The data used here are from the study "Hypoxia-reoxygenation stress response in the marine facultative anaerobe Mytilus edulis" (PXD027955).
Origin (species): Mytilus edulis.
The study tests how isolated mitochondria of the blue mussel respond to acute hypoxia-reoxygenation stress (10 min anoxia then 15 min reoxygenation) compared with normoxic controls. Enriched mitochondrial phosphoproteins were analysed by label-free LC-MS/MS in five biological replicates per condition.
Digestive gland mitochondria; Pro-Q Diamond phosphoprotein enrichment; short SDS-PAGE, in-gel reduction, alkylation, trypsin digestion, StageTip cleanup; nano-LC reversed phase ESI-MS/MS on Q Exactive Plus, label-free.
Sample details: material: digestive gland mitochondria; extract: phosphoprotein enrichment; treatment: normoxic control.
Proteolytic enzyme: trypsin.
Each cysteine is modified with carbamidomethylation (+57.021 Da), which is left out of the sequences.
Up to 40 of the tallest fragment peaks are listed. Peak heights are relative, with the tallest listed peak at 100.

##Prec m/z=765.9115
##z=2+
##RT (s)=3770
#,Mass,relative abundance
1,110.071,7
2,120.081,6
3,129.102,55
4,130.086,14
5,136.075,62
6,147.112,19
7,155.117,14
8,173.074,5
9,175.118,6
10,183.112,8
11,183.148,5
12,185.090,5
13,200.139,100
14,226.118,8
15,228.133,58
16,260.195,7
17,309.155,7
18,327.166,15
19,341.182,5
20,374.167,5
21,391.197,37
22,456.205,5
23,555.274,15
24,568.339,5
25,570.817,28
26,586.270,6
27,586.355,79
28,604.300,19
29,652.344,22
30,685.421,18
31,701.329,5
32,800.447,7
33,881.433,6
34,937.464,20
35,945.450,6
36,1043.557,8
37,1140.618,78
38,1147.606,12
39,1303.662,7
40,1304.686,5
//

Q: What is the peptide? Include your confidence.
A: NLYPDKDVPQTLK
P(correct): 0.99
Other possibilities: n/a

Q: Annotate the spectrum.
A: 129.102 (y1-18) | 130.086 (y1-17) | 136.075 (imm(Y)) | 147.112 (y1) | 200.139 (a2) | 226.118 (internal-PQ) | 228.133 (b2) | 260.195 (y2) | 309.155 (internal-PQT-18) | 327.166 (internal-PQT) | 341.182 (internal-PDK) | 374.167 (b3-17) | 391.197 (b3) | 456.205 (internal-PDKD) | 555.274 (internal-PDKDV) | 568.339 (y5-18) | 570.817 (y10^2) | 586.355 (y5) | 652.344 (y11^2) | 685.421 (y6) | 800.447 (y7) | 945.450 (b8) | 1043.557 (y9) | 1140.618 (y10)

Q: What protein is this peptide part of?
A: Eukaryotic translation initiation factor 3 subunit E,Eukaryotic translation initiation factor 3 subunit E-B,Eukaryotic translation initiation factor 3 subunit E-A (MEDL_37333, A0A8S3T0L3), residues 51 to 63.

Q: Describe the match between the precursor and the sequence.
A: The calculated m/z is 765.9118, so the error is -0.3 ppm.

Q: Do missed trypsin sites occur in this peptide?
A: Uncut after K6; total 1.